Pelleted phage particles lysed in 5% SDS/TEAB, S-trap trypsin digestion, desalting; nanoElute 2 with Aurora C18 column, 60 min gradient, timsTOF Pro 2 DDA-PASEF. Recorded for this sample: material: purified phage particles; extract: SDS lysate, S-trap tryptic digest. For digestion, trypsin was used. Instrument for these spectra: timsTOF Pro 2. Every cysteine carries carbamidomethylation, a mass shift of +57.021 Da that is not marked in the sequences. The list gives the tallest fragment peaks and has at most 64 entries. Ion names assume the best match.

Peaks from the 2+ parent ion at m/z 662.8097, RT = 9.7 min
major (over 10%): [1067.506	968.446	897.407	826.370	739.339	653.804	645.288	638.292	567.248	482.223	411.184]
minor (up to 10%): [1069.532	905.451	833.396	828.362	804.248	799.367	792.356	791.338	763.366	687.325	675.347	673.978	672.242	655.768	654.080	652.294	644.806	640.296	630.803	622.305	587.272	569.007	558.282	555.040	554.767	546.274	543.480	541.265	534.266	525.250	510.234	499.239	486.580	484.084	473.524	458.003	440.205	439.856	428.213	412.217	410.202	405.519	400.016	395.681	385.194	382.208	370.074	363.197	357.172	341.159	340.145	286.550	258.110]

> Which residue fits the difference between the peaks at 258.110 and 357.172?
Gap of 99.062 observed, consistent with residue mass 99.068 for valine (V).

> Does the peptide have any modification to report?
Yes, the peptide carries oxidation on M10.

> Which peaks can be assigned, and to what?
b2 258.110, b3-NH3 340.145, b3 357.172, y3 363.197, b4-H2O 410.202, b4-NH3 411.184, b4 428.213, y9-H2O(2+) 440.205, b5-NH3 482.223, y4 510.234, y11-H2O(2+) 525.250, y11(2+) 534.266, y5 567.248, y6 638.292, precursor-H2O(2+) 653.804, b7 687.325, y7 739.339, y8 826.370, y9 897.407, y10 968.446, y11 1067.506

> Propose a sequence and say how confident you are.
QEVAASTAGM(+15.99)STR
How sure: 0.99

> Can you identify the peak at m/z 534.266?
The ion at m/z 534.266 is y11(2+), corresponding to the last 11 residues (VAASTAGMSTR), charge 2+.

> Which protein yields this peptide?
Tapemeasure protein (22, Q9B099), residues 50 to 62.